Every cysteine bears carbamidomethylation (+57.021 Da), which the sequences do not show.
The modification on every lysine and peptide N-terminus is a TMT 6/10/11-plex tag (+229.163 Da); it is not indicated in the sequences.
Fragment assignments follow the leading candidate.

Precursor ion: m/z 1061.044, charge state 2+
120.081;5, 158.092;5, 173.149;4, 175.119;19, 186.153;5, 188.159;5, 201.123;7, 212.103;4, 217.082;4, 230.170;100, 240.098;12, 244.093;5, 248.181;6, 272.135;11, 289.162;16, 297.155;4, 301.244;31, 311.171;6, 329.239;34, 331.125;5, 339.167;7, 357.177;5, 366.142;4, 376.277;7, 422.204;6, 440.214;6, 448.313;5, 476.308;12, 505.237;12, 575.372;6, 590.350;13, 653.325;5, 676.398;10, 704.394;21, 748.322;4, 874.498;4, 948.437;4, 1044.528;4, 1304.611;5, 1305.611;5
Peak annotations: {"whole tag": 230.170, "b1": 329.239, "a1": 301.244, "b4": 704.394, "y1": 175.119, "y2": 289.162, "b3": 590.350, "b2": 476.308, "y4": 505.237, "y2-NH3": 272.135, "a4": 676.398, "int LS": 201.123, "y1-NH3": 158.092, "int IGAD": 357.177, "a2": 448.313, "y13 M+1": 1305.611, "Imm-F": 120.081, "y13": 1304.611, "int SEN": 331.125, "int EN": 244.093, "int ES": 217.082, "y7": 748.322, "b6": 874.498, "y9": 948.437}
Best candidate: VFNNIGADLLSGGESENR (near certain)
Modifications: only the fixed ones
Intensity explained: 79%
Bond coverage: 11 of 17
Observed mass: 2120.073 Da
Residues whose order the peaks leave open: A7-L9, L10-S11, G12-E14, S15-E16

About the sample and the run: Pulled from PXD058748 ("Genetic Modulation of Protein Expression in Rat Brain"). Sample source (organism): Rattus norvegicus. Sample conditions: material: whole brain. For digestion, trypsin was used. Fragmentation: HCD; instrument: Orbitrap Fusion.